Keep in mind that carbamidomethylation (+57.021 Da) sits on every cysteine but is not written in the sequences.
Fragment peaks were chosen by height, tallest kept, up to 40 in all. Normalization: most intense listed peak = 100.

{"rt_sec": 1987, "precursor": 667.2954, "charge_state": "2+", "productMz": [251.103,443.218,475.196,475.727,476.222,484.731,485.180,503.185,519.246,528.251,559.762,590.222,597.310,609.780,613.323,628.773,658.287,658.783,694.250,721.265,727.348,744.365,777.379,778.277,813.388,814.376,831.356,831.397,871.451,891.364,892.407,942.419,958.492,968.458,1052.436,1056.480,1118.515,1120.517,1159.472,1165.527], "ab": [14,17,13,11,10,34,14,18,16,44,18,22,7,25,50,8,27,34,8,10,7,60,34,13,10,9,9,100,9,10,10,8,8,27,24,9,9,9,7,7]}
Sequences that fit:
* DYSHSMGIMHR, 99%
Elemental formula: C55H84N18O17S2 | Precursor error: +4.4 ppm | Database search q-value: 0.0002 | Neutral mass: 1332.576 Da | Peptide ends: one end was not made by the enzyme | Order not shown by the fragments: M9-H10
Assignments: 831.40 = y7 | 744.37 = y6 | 613.32 = y5 | 528.25 = y9 2+ | 658.78 = precursor-NH3 2+ | 484.73 = y8 2+ | 968.46 = y8 | 658.29 = precursor-H2O 2+ | 609.78 = y10 2+ | 590.22 = b5 | 503.19 = b4 | 443.22 = y3 | 519.25 = y9-H2O 2+ | 251.10 = a2 | 485.18 = b4-H2O | 778.28 = b7 | 475.20 = a4 | 475.73 = y8-H2O 2+ | 721.27 = b6 | 476.22 = y8-NH3 2+ | 891.36 = b8 | 813.39 = y7-H2O | 814.38 = y7-NH3 | 727.35 = y6-NH3 | 1159.47 = b10

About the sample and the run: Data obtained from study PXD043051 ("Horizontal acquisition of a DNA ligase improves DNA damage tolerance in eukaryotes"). organism=Adineta vaga. Experimental condition: material: whole animal soluble protein extract. Digested with trypsin. Acquisition was done on timsTOF Pro.